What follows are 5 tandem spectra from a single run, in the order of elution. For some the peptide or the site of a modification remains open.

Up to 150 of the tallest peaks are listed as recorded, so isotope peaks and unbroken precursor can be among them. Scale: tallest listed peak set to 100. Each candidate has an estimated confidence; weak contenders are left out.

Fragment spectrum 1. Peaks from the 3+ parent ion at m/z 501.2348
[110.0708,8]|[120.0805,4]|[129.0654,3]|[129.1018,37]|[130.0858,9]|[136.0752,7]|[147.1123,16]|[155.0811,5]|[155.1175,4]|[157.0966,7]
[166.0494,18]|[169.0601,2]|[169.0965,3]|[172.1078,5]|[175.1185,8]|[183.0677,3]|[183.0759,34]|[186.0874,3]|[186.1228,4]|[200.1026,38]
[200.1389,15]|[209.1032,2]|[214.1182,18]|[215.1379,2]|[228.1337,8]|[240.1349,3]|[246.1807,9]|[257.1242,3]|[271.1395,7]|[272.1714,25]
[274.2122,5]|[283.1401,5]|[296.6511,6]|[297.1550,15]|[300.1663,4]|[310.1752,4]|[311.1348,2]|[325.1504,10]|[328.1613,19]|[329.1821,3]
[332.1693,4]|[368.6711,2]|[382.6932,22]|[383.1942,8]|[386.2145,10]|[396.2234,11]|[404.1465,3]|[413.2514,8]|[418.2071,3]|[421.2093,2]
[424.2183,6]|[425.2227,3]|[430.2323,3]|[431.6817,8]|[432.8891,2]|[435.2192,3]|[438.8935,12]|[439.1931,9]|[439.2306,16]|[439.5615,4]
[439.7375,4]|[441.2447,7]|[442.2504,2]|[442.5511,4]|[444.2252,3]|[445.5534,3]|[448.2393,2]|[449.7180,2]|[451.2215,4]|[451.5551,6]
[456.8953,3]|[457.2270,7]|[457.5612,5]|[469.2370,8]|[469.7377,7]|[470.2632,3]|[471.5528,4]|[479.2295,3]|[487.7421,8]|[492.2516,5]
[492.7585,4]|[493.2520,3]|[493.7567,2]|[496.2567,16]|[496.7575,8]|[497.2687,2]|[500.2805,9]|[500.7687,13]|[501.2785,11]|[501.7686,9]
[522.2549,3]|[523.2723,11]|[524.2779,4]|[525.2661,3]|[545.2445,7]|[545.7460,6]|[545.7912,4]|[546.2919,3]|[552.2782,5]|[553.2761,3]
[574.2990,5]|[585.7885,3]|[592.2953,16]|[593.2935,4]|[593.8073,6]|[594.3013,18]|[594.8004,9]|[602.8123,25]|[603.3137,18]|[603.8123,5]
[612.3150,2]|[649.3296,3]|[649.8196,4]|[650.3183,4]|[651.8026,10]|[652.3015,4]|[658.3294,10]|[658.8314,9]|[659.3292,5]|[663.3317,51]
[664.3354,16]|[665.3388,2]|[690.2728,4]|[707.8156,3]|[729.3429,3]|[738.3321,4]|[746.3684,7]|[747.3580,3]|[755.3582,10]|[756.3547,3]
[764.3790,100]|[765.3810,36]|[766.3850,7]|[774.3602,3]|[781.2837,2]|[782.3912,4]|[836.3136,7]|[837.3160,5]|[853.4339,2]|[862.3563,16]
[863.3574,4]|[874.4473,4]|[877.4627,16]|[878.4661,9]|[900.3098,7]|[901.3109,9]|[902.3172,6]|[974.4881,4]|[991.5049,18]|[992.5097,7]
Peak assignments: 175.1185 -> y1 +R, 272.1714 -> y2 +P, 386.2145 -> y3 +N, 523.2723 -> y4 +H, 690.2728 -> y5 +S(+79.97), 862.3563 -> y7 +TA, 431.6817 -> y7^2, 545.2445 -> y9^2 +NI, 651.8026 -> y12^2 +GGV, 200.1026 -> b2 +AQ, 257.1242 -> b3 +G, 592.2953 -> y5-98, 296.6511 -> y5-98^2, 663.3317 -> y6-98, 332.1693 -> y6-98^2, 764.3790 -> y7-98, 382.6932 -> y7-98^2, 877.4627 -> y8-98, 439.2306 -> y8-98^2, 991.5049 -> y9-98, 496.2567 -> y9-98^2, 545.7912 -> y10-98^2, 574.2990 -> y11-98^2, 602.8123 -> y12-98^2, 183.0759 -> b2-17, 172.1078 -> a2, 129.1018 -> internal GV-28, 157.0966 -> internal GV, 186.0874 -> internal QG, 186.1228 -> internal VN-28, 200.1389 -> internal NI-28, 214.1182 -> internal VN, 215.1379 -> internal IT, 228.1337 -> internal NI, 271.1395 -> internal GVN, 328.1613 -> internal GGVN, 329.1821 -> internal NIT, 110.0708 -> Imm-H, 383.1942 -> y7-98^2 M+1, 496.7575 -> y9-98^2 M+1, 524.2779 -> y4 M+1, 545.7460 -> y9^2 M+1, 546.2919 -> y10-98^2 M+1, 593.2935 -> y5-98 M+1, 603.3137 -> y12-98^2 M+1, 603.8123 -> y12-98^2 M+2, 652.3015 -> y12^2 M+1, 664.3354 -> y6-98 M+1, 665.3388 -> y6-98 M+2, 765.3810 -> y7-98 M+1, 766.3850 -> y7-98 M+2, 863.3574 -> y7 M+1, 878.4661 -> y8-98 M+1, 992.5097 -> y9-98 M+1
Potential peptides: {"AQGGVNITAS(+79.97)HNPR": 0.99}
Modified residues: phosphorylation on S10; Formula: C58H97N22O23P; Matched intensity: 59%; Backbone bonds with an ion: 9 of 13

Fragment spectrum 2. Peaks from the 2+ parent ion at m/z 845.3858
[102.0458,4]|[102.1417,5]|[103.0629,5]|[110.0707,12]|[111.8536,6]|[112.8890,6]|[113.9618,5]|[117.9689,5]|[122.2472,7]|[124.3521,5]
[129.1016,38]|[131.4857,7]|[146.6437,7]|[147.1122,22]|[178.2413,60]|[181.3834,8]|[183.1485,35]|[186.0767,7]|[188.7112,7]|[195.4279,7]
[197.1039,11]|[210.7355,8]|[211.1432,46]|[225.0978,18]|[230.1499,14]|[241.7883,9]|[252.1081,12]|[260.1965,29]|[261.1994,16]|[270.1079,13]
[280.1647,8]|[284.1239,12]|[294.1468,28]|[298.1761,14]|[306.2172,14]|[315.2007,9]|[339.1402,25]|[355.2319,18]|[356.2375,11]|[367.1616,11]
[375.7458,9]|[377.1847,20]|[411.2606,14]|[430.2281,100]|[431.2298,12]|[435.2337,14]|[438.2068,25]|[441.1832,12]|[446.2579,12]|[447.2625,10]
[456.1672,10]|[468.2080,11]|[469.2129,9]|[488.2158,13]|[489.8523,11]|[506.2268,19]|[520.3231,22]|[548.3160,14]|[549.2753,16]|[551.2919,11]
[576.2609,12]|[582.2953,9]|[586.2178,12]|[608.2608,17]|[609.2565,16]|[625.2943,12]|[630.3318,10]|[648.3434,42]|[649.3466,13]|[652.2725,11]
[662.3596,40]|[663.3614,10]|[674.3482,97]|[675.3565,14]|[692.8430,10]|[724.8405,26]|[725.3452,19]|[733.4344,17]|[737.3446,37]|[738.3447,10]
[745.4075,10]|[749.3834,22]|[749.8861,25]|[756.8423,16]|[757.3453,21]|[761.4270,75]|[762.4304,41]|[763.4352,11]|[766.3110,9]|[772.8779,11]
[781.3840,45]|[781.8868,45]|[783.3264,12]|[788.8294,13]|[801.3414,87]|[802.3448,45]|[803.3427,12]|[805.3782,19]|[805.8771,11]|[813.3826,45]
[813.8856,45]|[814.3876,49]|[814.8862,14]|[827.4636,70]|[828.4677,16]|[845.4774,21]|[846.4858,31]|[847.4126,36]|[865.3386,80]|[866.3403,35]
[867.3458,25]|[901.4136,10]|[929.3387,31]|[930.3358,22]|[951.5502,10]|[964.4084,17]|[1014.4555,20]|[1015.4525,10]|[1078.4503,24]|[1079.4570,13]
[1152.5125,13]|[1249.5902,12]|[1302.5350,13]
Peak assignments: 147.1122 -> y1 +K, 441.1832 -> y3 +MM(+31.99), 929.3387 -> y7, 211.1432 -> b2 +LP, 411.2606 -> b4 +LS, 548.3160 -> b5 +H, 662.3596 -> b6 +N, 761.4270 -> b7 +V, 1249.5902 -> b11, 625.2943 -> b11^2, 129.1016 -> y1-18, 865.3386 -> y7-64, 456.1672 -> y7-18^2, 964.4084 -> y8-64, 1078.4503 -> y9-64, 1302.5350 -> y11-64, 306.2172 -> b3-18, 183.1485 -> a2, 520.3231 -> a5, 733.4344 -> a7, 813.3826 -> precursor-64^2, 110.0707 -> Imm-H, 663.3614 -> b6 M+1, 762.4304 -> b7 M+1, 763.4352 -> b7 M+2, 813.8856 -> precursor-64^2 M+1, 814.3876 -> precursor-64^2 M+2, 814.8862 -> precursor-64^2 M+3, 866.3403 -> y7-64 M+1, 867.3458 -> y7-64 M+2, 930.3358 -> y7 M+1, 1079.4570 -> y9-64 M+1
Potential peptides: {"LPLSHNVPM(+15.99)DEMM(+31.99)K": 0.40, "LPLSHNVPM(+15.99)DEM(+31.99)MK": 0.30, "LPLSHNVPMDEM(+31.99)M(+15.99)K": 0.15}

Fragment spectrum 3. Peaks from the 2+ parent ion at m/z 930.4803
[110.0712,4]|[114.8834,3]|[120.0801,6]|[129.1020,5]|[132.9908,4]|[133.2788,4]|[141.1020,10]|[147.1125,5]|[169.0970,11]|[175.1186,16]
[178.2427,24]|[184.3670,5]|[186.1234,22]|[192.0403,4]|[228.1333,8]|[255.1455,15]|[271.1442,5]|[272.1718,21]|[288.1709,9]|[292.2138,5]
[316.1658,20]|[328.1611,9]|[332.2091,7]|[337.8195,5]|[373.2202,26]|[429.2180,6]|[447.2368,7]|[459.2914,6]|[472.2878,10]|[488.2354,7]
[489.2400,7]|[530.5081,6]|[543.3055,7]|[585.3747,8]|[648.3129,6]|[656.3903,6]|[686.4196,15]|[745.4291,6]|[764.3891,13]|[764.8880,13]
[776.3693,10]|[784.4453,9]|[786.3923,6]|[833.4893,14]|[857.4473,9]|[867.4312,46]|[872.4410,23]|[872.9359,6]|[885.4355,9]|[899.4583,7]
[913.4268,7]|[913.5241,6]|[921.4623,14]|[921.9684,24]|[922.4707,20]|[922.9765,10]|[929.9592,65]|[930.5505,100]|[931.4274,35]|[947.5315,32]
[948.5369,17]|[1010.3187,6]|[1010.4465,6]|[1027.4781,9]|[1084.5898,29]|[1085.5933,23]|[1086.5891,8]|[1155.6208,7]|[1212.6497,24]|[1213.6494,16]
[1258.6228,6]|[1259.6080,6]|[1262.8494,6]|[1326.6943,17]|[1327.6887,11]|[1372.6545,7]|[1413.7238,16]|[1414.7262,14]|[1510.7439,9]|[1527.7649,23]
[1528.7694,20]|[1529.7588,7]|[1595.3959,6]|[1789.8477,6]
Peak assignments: 175.1186 -> y1 +R, 272.1718 -> y2 +P, 373.2202 -> y3 +T, 472.2878 -> y4 +V, 585.3747 -> y5 +I, 686.4196 -> y6 +T, 833.4893 -> y7 +F, 947.5315 -> y8 +N, 1084.5898 -> y9 +H, 1155.6208 -> y10 +A, 1212.6497 -> y11 +G, 1326.6943 -> y12 +N, 1413.7238 -> y13 +S, 1527.7649 -> y14 +N, 764.3891 -> y14^2, 447.2368 -> b3 +FK(+57.02)N, 648.3129 -> b5 +SN, 776.3693 -> b7 +GA, 913.4268 -> b8 +H, 1027.4781 -> b9 +N, 255.1455 -> y2-17, 1510.7439 -> y14-17, 316.1658 -> b2-17, 1010.4465 -> b9-17, 786.3923 -> b14-17^2, 885.4355 -> a8, 921.9684 -> precursor-17^2, 110.0712 -> Imm-H, 120.0801 -> Imm-F, 764.8880 -> y14^2 M+1, 922.4707 -> precursor-17^2 M+1, 922.9765 -> precursor-17^2 M+2, 948.5369 -> y8 M+1, 1085.5933 -> y9 M+1, 1086.5891 -> y9 M+2, 1213.6494 -> y11 M+1, 1327.6887 -> y12 M+1, 1414.7262 -> y13 M+1, 1528.7694 -> y14 M+1
Potential peptides: {"FK(+57.02)NSNGAHNFTIVTPR": 0.60, "(+57.02)-FKNSNGAHNFTIVTPR": 0.15}

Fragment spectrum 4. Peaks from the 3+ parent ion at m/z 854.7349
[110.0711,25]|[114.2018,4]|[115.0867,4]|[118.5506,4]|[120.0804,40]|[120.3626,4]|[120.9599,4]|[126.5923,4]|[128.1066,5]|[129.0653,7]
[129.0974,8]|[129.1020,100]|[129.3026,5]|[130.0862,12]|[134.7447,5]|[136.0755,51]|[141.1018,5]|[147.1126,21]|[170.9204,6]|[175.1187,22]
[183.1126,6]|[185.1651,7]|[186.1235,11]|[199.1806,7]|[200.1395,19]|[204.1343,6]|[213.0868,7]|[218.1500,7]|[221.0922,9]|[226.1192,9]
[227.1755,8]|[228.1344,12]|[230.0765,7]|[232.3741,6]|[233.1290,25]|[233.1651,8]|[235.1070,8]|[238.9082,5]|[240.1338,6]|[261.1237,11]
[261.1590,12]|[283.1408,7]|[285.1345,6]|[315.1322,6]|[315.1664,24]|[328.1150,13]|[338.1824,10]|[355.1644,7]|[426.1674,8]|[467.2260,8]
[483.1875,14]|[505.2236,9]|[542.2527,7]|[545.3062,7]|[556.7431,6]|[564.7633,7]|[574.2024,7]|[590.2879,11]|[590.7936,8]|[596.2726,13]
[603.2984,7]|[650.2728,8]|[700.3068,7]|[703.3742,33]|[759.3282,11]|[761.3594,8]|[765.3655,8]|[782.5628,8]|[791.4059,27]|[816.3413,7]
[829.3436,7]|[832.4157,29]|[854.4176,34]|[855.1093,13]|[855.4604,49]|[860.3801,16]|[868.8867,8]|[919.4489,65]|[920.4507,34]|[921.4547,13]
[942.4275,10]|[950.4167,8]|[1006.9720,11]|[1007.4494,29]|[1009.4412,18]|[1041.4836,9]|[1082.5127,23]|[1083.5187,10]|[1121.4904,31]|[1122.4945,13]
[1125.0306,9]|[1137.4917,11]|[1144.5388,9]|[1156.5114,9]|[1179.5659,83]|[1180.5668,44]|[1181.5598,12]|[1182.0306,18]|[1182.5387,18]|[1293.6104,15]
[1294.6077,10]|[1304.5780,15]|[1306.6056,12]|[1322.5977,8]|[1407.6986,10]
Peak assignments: 175.1187 -> y1 +R, 545.3062 -> y4 +E(+14.02)NI, 703.3742 -> y6 +GT, 832.4157 -> y7 +E, 919.4489 -> y8 +S, 1082.5127 -> y9 +Y, 1179.5659 -> y10 +P, 590.2879 -> y10^2, 1293.6104 -> y11 +N, 221.0922 -> b2 +YG, 1009.4412 -> b9, 505.2236 -> b9^2, 1156.5114 -> b10 +F, 315.1664 -> y5-17^2, 950.4167 -> b17-17^2, 120.0804 -> Imm-F, 136.0755 -> Imm-Y, 590.7936 -> y10^2 M+1, 920.4507 -> y8 M+1, 921.4547 -> y8 M+2, 1083.5187 -> y9 M+1, 1180.5668 -> y10 M+1, 1181.5598 -> y10 M+2, 1294.6077 -> y11 M+1
Potential peptides: {"YGGNM(+15.99)KDNLFLNPYSEGTE(+14.02)NIR": 0.85}
Modified residues: oxidation on M5 and methylation on E19; Formula: C111H168N30O38S; Matched intensity: 38%; Backbone bonds with an ion: 11 of 21

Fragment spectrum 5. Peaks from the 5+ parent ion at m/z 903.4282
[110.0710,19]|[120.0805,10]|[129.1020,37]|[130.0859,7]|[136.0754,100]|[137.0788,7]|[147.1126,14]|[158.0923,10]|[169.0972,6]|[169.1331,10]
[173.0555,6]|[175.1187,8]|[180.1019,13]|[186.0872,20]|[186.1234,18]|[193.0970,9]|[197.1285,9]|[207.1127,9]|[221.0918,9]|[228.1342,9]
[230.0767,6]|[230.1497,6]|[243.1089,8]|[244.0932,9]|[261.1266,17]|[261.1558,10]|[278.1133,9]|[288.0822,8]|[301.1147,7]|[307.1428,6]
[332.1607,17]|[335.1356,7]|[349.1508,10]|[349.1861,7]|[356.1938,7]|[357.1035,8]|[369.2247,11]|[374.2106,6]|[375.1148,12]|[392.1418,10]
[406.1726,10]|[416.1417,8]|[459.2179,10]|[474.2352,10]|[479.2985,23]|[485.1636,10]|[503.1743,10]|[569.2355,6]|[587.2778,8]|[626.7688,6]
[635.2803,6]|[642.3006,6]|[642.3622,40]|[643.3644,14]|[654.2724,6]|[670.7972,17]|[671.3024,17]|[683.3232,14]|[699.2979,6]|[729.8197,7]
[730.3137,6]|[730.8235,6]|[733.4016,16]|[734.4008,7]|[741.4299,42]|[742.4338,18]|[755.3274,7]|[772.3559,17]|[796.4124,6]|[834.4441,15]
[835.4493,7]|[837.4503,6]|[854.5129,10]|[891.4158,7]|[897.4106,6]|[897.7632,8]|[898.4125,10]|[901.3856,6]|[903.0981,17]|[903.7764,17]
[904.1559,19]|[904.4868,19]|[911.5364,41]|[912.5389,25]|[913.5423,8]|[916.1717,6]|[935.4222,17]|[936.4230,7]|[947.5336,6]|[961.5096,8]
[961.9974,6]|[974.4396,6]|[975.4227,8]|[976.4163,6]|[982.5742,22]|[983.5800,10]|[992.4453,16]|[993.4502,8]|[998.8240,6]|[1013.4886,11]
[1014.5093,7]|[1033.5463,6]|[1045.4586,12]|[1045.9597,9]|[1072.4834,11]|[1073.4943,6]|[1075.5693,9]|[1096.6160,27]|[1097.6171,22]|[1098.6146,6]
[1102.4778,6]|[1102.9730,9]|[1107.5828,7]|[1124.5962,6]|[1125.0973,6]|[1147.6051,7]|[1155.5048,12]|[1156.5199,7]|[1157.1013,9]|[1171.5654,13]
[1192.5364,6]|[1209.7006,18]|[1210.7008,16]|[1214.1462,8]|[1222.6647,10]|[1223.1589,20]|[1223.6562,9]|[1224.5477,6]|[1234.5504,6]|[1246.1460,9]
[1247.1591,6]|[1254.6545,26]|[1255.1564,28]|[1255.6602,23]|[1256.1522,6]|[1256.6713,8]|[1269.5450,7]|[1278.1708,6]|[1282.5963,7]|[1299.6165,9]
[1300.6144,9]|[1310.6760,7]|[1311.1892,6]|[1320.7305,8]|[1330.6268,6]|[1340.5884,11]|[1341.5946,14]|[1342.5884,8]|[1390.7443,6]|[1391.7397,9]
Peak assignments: none
Potential peptides: no peptide assigned

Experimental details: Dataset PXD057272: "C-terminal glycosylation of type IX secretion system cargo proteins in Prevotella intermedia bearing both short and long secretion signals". Sample species: Prevotella intermedia ATCC 25611 = DSM 20706. Experimental condition: strain: ATCC 25611; medium: brain-heart infusion and tryptic soy broth with hemin, vitamin K and cysteine; time: 24 h growth. The protease here was trypsin. Measurements were performed with Orbitrap Fusion Lumos as the instrument.